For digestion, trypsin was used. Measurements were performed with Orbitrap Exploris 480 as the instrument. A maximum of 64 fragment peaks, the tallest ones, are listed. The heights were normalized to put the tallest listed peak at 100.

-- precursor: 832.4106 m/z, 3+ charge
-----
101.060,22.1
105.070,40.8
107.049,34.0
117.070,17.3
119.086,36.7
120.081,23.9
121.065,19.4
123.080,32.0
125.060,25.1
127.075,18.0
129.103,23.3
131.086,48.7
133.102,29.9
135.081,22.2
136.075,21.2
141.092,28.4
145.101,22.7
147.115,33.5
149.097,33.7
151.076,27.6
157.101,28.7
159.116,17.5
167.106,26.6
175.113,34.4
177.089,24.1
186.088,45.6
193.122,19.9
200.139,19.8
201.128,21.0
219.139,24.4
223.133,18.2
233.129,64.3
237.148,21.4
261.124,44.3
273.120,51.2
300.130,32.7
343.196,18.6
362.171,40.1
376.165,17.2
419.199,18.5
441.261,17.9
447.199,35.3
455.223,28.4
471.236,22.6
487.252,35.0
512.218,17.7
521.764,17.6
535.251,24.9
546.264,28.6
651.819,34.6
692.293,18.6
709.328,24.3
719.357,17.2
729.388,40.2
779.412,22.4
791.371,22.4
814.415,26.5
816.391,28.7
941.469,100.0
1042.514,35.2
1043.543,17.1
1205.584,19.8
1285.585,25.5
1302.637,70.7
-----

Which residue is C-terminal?
S, that is, serine.

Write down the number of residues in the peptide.
23 residues long.

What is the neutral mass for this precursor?
The calculation (m/z − 1.00728) × 3 returns 2494.210 Da.

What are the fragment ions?
y5 (487.252); y7 (729.388); y9 (941.469); y9(2+) (471.236); y10 (1042.514); y10(2+) (521.764); y11 (1205.584); y12 (1302.637); y12(2+) (651.819); b2 (186.088); b3 (300.130); b4 (447.199); b5 (546.264); b6 (709.328); y3-H2O (273.120); b7-NH3 (791.371); int(PYT) (362.171); int(PDNK) (455.223); immonium F (120.081); immonium Y (136.075)

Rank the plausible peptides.
ANNFVYVSGQIPYTPDNKPVQGS
Confidence: very high

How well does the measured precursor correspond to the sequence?
Calc. m/z 832.4116, error -1.2 ppm.

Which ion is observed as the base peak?
The peak at m/z 941.469 is y9: the last 9 residues (PDNKPVQGS), charge 1+.

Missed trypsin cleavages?
Missed cleavages: none.